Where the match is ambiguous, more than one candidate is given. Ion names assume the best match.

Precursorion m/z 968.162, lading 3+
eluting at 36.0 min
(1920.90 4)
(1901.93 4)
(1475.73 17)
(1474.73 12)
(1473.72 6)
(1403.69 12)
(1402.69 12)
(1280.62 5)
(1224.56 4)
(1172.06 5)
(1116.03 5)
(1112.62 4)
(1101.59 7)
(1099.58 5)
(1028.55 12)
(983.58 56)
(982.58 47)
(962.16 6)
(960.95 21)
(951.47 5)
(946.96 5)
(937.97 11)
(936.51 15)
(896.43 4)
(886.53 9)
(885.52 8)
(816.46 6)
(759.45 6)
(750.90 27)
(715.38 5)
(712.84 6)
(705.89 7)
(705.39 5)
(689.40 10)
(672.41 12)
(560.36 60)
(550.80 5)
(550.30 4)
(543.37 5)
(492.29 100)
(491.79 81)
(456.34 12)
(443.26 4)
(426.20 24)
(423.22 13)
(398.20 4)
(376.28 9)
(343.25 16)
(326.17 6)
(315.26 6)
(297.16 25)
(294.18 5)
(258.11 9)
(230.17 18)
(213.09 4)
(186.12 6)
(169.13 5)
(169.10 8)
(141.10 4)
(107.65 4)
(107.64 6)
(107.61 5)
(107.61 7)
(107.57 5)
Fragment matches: no ion series assigned
Interpretation: no confident match

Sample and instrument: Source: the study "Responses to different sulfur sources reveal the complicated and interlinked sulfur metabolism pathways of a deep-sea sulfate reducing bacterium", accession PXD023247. The specimen is from Oceanidesulfovibrio marinus. Digestion: trypsin. Instrument = Q Exactive Plus; fragmentation = HCD.